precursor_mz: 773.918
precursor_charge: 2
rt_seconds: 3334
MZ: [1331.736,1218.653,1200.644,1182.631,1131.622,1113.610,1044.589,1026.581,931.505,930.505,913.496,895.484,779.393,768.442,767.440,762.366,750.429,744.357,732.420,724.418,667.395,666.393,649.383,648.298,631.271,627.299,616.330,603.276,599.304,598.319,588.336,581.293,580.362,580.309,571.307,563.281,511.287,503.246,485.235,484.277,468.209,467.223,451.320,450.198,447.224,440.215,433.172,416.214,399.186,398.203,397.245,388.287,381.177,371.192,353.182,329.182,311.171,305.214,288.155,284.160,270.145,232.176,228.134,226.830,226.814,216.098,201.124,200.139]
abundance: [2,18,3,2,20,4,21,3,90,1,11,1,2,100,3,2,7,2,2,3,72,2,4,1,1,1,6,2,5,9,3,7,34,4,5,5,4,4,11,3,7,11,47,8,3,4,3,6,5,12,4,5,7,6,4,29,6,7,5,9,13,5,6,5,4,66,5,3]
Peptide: TNLSSLYTSEK[TMTpro] 99%
PTMs: a TMTpro tag on K11; Monoisotopic mass: 1545.8211 Da; Matched intensity: 82%; Precursor neutral mass: 1545.821 Da; Stretches of unproven order: T1-N2
Peak labels:
768.442,y4
931.505,y5
667.395,y3
216.098,b2
451.320,y1
580.362,y2
329.182,b3
1044.589,y6
1131.622,y7
1218.653,y8
270.145,internal LSS-H2O
398.203,b4-H2O
485.235,b5-H2O
913.496,y5-H2O
598.319,b6-H2O
305.214,whole tag
750.429,y4-H2O
311.171,b3-H2O
416.214,b4
228.134,internal NL
616.330,b6
399.186,b4-NH3
288.155,internal LSS
599.304,b6-NH3
201.124,internal LS
503.246,b5
649.383,y3-H2O
1113.610,y7-H2O
588.336,a6
200.139,internal NL-CO
1026.581,y6-H2O
1200.644,y8-H2O
779.393,b7
762.366,b7-NH3
1331.736,y9

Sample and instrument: The proteins had been digested by trypsin. Run on Orbitrap Fusion Lumos.